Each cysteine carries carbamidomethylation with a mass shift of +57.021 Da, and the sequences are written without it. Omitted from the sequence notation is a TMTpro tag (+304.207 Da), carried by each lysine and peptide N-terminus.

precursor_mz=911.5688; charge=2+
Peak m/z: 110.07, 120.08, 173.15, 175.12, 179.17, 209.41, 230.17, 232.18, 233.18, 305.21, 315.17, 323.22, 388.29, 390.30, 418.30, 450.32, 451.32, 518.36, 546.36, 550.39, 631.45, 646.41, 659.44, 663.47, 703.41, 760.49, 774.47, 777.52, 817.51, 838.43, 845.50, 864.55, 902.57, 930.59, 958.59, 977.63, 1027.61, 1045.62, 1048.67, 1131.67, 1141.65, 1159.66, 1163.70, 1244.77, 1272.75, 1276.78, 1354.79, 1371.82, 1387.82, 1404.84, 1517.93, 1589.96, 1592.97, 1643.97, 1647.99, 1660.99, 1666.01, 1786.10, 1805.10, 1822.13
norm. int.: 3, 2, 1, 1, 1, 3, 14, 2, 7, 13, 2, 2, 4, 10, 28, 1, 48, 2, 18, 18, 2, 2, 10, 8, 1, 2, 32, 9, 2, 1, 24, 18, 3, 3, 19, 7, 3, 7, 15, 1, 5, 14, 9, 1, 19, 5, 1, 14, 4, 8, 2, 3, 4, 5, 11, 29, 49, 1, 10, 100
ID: LQLDALSNLVK
Confidence in the match: 0.99
Close rivals: none close
PTMs: only the fixed ones; Calculated monoisotopic mass: 1821.1221 Da; Precursor mass error: +0.5 ppm; Matched intensity: 75%; Cleavages seen: 10 of 10; Source protein: Unconventional myosin-XVIIIb (MYO18B, A0A9F3QTZ1); Stretches of unproven order: none
Annotation:
ion	m/z
y1	451.32
y2	550.39
y3	663.47
y4	777.52
y5	864.55
y6	977.63
y7	1048.67
y8	1163.70
y9	1276.78
y10	1404.84
b1	418.30
b2	546.36
b3	659.44
b4	774.47
b5	845.50
b6	958.59
b7	1045.62
b8	1159.66
b9	1272.75
b10	1371.82
y4-NH3	760.49
y10-NH3	1387.82
b7-H2O	1027.61
b8-H2O	1141.65
b10-NH3	1354.79
a1	390.30
a2	518.36
a3	631.45
a5	817.51
a6	930.59
a8	1131.67
prec-H2O^2+	902.57
prec	1822.13
LSN internal	315.17
cleaved tag	305.21

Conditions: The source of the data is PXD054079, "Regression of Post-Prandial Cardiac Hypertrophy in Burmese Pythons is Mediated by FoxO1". In terms of species, the sample is from Python bivittatus. The sample: material: heart ventricle tissue; mixed: pooled feeding timepoints (TMT multiplex). Proteins were proteolysed with trypsin. For these measurements the instrument was Q Exactive HF-X. Fragment m/z values are singly charged equivalents where a charge could be assigned, and as recorded otherwise.